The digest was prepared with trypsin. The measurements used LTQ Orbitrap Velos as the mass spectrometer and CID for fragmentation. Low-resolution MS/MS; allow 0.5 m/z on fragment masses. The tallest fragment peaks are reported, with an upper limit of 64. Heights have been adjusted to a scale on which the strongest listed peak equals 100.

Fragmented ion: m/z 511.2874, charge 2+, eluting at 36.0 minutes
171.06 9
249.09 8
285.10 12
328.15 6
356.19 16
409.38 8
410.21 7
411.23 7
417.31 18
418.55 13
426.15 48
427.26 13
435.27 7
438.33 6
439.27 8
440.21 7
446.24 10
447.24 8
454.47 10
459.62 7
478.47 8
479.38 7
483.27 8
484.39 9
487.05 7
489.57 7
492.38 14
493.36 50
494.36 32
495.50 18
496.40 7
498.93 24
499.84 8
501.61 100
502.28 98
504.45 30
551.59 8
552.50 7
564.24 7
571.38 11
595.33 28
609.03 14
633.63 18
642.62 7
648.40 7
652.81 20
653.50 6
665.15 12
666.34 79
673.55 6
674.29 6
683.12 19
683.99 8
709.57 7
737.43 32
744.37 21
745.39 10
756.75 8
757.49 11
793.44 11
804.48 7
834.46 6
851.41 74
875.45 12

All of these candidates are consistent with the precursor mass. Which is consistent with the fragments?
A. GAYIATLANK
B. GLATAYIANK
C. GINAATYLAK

C - GINAATYLAK. Tally of matched b and y ions: 3 for A, 5 for B and 13 for C.

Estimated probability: 0.99
Fragment assignments: 595.33 is y5 | 666.34 is y6 | 737.43 is y7 | 851.41 is y8 | 426.15 is y8 2+ | 171.06 is b2 | 285.10 is b3 | 356.19 is b4 | 427.26 is b5 | 804.48 is b8 | 875.45 is b9 | 648.40 is y6-H2O | 834.46 is y8-NH3 | 674.29 is b7-NH3 | 328.15 is a4 | 502.28 is precursor-H2O 2+